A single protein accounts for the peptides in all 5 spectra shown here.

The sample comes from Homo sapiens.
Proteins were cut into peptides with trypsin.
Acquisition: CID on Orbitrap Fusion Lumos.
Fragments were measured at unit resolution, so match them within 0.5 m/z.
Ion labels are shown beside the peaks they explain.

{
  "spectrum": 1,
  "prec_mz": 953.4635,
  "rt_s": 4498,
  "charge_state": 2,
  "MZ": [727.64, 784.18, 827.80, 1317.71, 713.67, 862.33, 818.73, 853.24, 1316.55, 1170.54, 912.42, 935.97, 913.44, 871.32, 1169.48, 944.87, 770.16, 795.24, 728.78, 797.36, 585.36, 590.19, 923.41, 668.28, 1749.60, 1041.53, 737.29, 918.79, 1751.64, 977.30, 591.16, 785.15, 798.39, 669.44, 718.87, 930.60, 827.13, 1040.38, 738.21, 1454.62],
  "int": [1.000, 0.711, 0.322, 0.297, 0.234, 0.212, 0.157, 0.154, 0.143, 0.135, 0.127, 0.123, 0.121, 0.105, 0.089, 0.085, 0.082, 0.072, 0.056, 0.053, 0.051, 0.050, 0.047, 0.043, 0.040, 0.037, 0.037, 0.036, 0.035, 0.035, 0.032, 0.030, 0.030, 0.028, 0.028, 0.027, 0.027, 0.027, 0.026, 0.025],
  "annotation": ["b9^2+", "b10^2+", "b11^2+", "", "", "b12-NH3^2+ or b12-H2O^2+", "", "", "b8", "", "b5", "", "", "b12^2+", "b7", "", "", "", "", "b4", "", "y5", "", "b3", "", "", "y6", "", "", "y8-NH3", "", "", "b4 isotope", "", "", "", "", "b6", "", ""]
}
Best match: [TMTpro]-TYVEDQEFHISSF (firm, 99%)

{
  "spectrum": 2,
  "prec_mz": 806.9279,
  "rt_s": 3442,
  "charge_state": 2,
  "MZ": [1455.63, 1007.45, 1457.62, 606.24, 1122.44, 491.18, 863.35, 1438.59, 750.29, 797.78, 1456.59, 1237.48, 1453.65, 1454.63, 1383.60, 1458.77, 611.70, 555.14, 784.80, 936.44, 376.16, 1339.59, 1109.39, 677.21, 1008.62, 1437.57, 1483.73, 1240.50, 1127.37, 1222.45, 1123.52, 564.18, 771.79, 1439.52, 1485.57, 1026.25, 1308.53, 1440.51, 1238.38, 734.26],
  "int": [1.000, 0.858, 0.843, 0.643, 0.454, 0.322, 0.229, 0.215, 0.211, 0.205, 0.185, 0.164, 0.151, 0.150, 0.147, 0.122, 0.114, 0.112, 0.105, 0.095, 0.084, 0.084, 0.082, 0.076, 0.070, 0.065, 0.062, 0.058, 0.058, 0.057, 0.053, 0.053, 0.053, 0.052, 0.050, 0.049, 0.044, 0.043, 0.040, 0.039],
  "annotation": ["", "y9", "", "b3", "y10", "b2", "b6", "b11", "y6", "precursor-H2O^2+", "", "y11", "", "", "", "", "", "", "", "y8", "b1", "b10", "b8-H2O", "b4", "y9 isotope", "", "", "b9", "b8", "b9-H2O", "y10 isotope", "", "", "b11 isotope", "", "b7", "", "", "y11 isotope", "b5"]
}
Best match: [TMTpro]-ADDAGEYTIVVR (firm, 99%)

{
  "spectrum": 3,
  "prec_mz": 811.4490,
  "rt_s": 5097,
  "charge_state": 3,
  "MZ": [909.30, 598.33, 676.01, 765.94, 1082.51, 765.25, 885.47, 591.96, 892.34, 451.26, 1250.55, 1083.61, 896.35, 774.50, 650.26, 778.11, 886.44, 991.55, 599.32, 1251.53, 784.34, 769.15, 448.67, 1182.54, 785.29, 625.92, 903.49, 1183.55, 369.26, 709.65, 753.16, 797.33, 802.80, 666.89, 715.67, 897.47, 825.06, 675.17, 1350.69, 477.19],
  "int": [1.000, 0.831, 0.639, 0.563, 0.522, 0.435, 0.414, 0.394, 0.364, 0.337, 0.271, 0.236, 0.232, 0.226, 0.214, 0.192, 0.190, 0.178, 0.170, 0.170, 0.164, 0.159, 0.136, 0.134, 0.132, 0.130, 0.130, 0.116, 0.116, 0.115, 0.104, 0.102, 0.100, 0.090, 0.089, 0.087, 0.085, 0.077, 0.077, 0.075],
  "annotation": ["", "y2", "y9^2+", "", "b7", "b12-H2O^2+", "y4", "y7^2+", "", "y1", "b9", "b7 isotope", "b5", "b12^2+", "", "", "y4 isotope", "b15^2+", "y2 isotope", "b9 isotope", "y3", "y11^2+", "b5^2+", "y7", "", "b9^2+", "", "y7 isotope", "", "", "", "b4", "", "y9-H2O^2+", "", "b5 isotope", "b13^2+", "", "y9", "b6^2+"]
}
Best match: [TMTpro]-EYTVVGEPAPTVTWFK[TMTpro] (firm, 99%)

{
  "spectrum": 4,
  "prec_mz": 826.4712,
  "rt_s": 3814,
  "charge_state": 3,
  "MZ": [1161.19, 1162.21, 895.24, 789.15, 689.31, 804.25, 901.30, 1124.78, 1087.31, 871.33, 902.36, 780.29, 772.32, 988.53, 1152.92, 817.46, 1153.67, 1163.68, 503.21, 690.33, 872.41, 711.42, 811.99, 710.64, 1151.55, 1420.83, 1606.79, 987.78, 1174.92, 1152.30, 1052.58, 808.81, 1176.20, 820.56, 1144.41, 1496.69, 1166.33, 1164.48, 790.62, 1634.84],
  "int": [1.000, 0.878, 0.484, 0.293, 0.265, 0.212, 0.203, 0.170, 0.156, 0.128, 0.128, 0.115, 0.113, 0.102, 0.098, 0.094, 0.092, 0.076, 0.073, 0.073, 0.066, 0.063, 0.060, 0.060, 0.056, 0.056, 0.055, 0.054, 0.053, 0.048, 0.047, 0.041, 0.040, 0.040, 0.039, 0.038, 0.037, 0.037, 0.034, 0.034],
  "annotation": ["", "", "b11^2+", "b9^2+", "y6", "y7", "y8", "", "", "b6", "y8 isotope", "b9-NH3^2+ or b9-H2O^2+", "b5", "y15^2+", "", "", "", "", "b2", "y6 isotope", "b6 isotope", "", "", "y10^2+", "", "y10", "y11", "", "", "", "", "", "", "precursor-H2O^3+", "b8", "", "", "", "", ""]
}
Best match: [TMTpro]-PTPTAVWSK[TMTpro]PDSNLSLR (firm, 99%)

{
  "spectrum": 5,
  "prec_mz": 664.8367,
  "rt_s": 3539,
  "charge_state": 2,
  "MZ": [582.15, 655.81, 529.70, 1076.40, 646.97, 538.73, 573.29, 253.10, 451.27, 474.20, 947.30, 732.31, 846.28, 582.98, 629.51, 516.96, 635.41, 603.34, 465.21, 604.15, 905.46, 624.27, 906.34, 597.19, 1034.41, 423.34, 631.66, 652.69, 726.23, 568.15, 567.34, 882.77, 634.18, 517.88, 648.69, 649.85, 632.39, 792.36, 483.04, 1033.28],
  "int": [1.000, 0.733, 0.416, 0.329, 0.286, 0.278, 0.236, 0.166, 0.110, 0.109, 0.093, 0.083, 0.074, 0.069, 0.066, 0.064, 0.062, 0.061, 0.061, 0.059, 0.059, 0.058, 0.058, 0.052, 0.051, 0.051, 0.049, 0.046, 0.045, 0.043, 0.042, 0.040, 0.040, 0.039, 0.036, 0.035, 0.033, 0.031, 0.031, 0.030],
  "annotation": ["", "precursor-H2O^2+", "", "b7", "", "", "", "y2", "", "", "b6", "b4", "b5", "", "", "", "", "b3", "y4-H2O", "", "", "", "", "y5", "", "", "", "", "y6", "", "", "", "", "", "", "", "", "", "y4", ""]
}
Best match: [TMTpro]-ANIENTESF (firm, 99%)

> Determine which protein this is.
Titin (TTN, Q8WZ42).